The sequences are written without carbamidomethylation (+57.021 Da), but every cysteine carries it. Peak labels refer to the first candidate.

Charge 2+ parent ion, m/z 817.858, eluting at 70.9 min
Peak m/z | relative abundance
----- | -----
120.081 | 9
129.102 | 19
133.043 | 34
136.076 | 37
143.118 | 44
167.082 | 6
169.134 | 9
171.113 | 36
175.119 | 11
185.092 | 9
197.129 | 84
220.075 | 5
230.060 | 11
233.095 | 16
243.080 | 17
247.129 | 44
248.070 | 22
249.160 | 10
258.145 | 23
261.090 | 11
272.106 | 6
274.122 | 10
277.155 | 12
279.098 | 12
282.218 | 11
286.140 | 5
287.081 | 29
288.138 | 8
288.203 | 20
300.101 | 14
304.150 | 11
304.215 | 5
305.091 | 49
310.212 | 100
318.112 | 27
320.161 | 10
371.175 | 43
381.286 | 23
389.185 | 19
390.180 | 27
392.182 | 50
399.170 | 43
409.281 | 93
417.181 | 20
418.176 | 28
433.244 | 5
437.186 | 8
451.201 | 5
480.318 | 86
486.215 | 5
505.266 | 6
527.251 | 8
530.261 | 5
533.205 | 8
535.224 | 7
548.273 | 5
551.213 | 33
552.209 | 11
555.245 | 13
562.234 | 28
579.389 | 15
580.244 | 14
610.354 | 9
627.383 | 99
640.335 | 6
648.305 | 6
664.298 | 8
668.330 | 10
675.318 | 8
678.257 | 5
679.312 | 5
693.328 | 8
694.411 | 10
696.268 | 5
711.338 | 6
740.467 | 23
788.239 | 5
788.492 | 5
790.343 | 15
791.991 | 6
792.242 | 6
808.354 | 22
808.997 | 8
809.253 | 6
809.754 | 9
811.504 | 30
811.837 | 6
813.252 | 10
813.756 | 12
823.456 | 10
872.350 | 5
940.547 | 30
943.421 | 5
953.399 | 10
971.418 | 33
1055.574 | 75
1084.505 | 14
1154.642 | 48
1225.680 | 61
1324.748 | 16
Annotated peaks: 133.04 Imm-C(cam); 136.08 Imm-Y; 233.10 a2; 243.08 b2-H2O; 247.13 y2; 258.15 SGL internal; 261.09 b2; 286.14 y3-H2O; 287.08 CSG-H2O internal; 288.14 MGV internal; 300.10 b3-H2O; 304.15 y3; 305.09 CSG internal; 318.11 b3; 320.16 GVY internal; 389.19 a4; 392.18 YLD internal; 399.17 b4-H2O; 417.18 b4; 418.18 ICSG internal; 433.24 GVYL internal; 437.19 YIC internal; 451.20 MGVY internal; 505.27 LDYI internal; 533.21 y5-H2O; 551.21 y5; 552.21 DYIC internal; 555.25 YLDY internal; 562.23 b5-H2O; 580.24 b5; 664.30 y6; 675.32 b6-H2O; 693.33 b6; 790.34 b7-H2O; 808.35 b7; 943.42 a8; 953.40 b8-H2O; 971.42 b8; 1084.51 b9
Peptide call: EMGVYLDYICSGLS[Formyl], 85%; alternatively something else, 15%
Modifications: formylation on S14; Molecular formula: C71H107N15O25S2; Intensity explained: 37%; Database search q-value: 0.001; Organism: Synechocystis sp.

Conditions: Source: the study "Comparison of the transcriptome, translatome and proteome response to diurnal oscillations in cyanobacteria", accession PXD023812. The specimen is from Synechocystis sp. PCC 6803 substr. GT-I. Conditions of this sample: strain: PCC 6803 substrain GT-I; material: cells; medium: BG-11; setting: turbidostat photobioreactor, artificial day-night light regime, 7% CO2. Proteins were subjected to digestion with trypsin. Precursors were fragmented using HCD; instrument: Q Exactive HF.